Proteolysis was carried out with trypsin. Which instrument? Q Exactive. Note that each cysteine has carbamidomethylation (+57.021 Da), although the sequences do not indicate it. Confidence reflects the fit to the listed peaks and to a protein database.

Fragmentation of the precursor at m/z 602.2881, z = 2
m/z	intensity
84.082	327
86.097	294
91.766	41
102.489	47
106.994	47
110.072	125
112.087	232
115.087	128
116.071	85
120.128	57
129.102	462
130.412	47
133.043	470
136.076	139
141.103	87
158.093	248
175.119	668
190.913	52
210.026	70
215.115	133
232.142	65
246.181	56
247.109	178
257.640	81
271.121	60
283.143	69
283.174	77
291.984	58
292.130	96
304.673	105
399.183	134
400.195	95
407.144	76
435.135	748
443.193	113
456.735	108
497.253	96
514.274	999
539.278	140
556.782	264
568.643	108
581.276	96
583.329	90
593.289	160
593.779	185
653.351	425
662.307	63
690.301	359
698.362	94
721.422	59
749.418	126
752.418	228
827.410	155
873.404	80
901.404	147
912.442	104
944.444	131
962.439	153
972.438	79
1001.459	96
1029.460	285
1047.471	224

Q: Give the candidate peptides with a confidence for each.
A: [Gln->pyro-Glu]-QYCVRPNAGR (99%)

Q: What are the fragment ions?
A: imm. R-NH3 (112.087), imm. C(cam) (133.043), imm. Y (136.076), y1-NH3 (158.093), y1 (175.119), y2-NH3 (215.115), y2 (232.142), a2 (247.109), y5²⁺ (257.640), int. PNA (283.143), y4-NH3 (400.195), a3 (407.144), b3 (435.135), y5-NH3 (497.253), y5 (514.274), parent-H2O²⁺ (593.289), parent-NH3²⁺ (593.779), y6-NH3 (653.351), a5 (662.307), b5 (690.301), y7-NH3 (752.418), a7 (873.404), b7 (901.404), y8-NH3 (912.442), a8 (944.444), b8 (972.438), a9 (1001.459), b9 (1029.460)